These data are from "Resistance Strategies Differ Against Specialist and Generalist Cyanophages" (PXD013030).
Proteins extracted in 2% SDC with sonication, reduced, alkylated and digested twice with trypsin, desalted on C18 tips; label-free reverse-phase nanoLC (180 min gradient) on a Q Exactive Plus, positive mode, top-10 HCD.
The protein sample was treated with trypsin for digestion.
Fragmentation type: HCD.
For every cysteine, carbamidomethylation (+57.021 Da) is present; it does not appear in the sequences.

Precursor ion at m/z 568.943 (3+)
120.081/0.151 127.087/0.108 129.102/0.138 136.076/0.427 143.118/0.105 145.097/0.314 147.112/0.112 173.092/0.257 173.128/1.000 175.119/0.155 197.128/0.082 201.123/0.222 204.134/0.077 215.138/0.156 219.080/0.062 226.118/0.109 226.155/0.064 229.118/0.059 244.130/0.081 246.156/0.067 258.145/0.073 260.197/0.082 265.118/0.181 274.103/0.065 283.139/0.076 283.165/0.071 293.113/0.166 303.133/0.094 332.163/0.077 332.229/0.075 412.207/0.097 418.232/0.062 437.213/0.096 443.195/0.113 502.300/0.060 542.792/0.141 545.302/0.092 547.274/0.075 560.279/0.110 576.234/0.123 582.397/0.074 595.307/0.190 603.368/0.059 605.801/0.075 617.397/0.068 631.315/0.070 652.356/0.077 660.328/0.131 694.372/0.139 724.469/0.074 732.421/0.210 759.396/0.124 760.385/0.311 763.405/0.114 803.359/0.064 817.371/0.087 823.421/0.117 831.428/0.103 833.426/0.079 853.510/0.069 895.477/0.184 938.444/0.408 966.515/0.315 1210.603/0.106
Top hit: M[Oxidation]AIDEINAAGGVEVDGK
Confidence: 0.90
Chemical formula: C70H117N19O28S; Theoretical neutral mass: 1703.8036 Da; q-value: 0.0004; Stretches of unproven order: M1-A2, D4-E5, I6-N7, G10-V12, V14-D15
Fragment matches: y1-H2O at 129.102 | y1 at 147.112 | y2 at 204.134 | b2 at 219.080 | b3 at 332.163 | y4 at 418.232 | y5 at 547.274 | b5 at 576.234 | y8 at 760.385 | b7 at 803.359 | y9 at 831.428